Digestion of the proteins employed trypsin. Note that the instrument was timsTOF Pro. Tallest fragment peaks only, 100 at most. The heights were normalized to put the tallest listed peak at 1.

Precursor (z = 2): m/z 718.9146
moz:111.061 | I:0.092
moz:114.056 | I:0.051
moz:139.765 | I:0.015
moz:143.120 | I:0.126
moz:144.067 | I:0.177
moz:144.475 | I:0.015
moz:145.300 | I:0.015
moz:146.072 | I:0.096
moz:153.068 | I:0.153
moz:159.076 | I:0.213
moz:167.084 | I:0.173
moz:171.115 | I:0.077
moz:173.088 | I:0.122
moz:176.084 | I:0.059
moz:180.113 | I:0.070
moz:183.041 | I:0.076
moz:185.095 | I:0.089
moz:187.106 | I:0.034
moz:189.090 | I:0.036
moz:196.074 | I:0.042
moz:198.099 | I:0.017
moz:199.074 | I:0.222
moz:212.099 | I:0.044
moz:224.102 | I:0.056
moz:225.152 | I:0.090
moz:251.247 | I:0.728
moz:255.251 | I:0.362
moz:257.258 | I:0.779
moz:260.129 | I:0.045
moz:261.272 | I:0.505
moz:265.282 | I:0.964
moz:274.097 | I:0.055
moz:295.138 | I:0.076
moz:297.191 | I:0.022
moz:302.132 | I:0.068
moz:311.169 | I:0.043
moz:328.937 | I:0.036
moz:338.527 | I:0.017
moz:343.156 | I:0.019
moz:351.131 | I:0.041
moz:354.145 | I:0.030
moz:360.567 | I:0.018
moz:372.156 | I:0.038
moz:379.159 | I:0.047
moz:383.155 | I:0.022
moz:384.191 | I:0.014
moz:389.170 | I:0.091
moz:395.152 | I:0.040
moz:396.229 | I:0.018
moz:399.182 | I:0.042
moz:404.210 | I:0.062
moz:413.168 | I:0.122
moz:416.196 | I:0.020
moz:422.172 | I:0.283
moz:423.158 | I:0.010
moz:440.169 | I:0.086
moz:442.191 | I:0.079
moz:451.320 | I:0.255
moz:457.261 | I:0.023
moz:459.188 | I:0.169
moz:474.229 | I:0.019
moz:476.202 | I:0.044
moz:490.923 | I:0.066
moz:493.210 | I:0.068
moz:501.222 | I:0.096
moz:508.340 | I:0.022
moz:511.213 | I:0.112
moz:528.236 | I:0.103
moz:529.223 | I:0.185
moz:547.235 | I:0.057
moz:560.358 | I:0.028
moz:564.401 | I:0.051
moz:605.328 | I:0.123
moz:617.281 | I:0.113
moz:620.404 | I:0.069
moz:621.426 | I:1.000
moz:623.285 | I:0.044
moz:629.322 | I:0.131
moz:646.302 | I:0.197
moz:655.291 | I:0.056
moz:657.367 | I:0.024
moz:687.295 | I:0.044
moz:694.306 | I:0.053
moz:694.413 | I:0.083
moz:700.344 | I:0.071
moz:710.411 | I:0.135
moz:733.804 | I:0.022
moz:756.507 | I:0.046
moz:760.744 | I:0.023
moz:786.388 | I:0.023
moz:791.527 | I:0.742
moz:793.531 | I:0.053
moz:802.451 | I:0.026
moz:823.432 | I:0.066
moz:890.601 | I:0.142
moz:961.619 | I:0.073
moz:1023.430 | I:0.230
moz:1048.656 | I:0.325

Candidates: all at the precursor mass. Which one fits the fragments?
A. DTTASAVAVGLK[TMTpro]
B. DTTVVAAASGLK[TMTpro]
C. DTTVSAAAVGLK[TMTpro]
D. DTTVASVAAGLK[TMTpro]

A = DTTASAVAVGLK[TMTpro]. In terms of matched b and y ions, the counts are 12 for A, 4 for B, 6 for C and 4 for D.

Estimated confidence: very strong
Fragment assignments: 189.090 (a_2) | 199.074 (b_2-H2O) | 389.170 (b_4) | 451.320 (y_1) | 476.202 (b_5) | 529.223 (b_6-H2O) | 547.235 (b_6) | 560.358 (y_9++) | 564.401 (y_2) | 621.426 (y_3) | 646.302 (b_7) | 710.411 (parent-NH3++) | 791.527 (y_5) | 890.601 (y_6) | 961.619 (y_7) | 1048.656 (y_8)